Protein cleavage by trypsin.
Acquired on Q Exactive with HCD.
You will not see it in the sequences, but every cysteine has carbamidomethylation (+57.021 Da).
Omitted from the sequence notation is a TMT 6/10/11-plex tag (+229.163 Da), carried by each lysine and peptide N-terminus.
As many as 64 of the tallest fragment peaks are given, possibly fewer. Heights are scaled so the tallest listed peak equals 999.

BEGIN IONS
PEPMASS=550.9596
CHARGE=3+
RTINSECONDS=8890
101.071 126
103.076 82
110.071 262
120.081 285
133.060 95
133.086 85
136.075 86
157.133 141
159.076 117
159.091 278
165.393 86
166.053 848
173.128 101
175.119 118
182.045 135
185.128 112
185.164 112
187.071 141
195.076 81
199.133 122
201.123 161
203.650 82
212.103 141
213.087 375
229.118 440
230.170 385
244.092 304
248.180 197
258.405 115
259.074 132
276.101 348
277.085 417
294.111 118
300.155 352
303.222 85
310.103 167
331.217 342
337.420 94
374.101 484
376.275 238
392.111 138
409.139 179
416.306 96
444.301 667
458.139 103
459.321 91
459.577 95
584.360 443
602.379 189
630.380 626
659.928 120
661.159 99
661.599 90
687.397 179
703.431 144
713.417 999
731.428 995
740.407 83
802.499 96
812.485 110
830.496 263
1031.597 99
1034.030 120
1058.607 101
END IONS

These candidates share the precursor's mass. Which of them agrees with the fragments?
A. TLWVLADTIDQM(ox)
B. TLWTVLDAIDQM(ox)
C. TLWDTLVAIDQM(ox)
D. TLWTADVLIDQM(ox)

Answer B: TLWTVLDAIDQM(ox). For the b and y ions, the match counts are 6 for A, 9 for B, 7 for C and 7 for D.

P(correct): 99%
Peak identities: imm(Q) 101.071, internal AI-CO 157.133, internal DA-CO 159.076, imm(W) 159.091, y1+ 166.053, internal TV-CO 173.128, internal AI 185.128, internal DA 187.071, internal TV 201.123, internal LD 229.118, tag ion 230.170, internal DQ 244.092, y2-H2O+ 276.101, y2-NH3+ 277.085, y2+ 294.111, internal LDA 300.155, a1+ 303.222, b1+ 331.217, y3-NH3+ 392.111, y3+ 409.139, a2+ 416.306, b2+ 444.301, a3+ 602.379, b3+ 630.380, a4+ 703.431, b4-H2O+ 713.417, b4+ 731.428, a5+ 802.499, b5-H2O+ 812.485, b5+ 830.496, b7+ 1058.607